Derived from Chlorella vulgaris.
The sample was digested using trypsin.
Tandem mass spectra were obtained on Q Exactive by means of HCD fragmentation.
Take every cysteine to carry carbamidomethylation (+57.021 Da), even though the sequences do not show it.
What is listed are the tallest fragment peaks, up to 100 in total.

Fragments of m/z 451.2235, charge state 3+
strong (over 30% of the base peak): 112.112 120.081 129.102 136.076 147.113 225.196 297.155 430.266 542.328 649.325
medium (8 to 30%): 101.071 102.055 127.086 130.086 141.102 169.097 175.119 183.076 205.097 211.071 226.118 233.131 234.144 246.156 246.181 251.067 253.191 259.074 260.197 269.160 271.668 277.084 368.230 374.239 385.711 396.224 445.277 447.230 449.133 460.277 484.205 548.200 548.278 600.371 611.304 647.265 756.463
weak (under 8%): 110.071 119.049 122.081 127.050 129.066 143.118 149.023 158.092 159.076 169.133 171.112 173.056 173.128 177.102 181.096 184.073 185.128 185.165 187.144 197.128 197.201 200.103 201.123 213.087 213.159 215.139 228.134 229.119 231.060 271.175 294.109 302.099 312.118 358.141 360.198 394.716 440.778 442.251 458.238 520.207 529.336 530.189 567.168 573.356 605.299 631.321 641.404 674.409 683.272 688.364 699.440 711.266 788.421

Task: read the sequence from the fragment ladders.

A neutral mass of 1350.649 Da follows from the precursor at m/z 451.2235 with charge 3+.

y series, C-terminal end first, starting from the mass of water plus a proton (19.018):
y1 147.113: +128.095 = K
y2 246.181: +99.068 = V
y? 374.239: +128.058 = a gap, perhaps Q, or A + G
y? 445.277: +71.038 = A
y? 542.328: +97.051 = P
y? 641.404: +99.076 = V
From the last y ion to the intact peptide (MH+): 710.25 = a gap (residues unknown)

b ladder from the N-terminus, baseline proton = 1.007:
b2 173.056: +172.049 = a gap, perhaps D + G
b3 302.099: +129.043 = E
b4 449.133: +147.034 = M(+15.99)
b5 548.200: +99.067 = V
b6 711.266: +163.066 = Y

Putting the steps together: {172.049}EM[Oxidation]VYVPA{128.058}VK. This is not a full sequence.

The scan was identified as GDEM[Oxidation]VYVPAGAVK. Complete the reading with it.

Gap 172.049 -> GD (172.048)
Gap 128.058 -> GA (128.059)
Whole peptide: calculated 1350.649 Da, measured 1350.649.

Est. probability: 0.99
Peaks accounted for:
* 102.055 = immonium E
* 129.102 = y1-H2O
* 130.086 = y1-NH3
* 136.076 = immonium Y
* 147.113 = y1
* 173.056 = b2
* 200.103 = internal AGA
* 226.118 = internal PAG
* 228.134 = internal GAV
* 246.181 = y2
* 271.668 = y6++
* 297.155 = internal PAGA
* 302.099 = b3
* 374.239 = y4
* 396.224 = internal PAGAV
* 445.277 = y5
* 449.133 = b4
* 484.205 = b5-CH4SO
* 520.207 = a5
* 530.189 = b5-H2O
* 542.328 = y6
* 548.200 = b5
* 641.404 = y7
* 647.265 = b6-CH4SO
* 683.272 = a6
* 711.266 = b6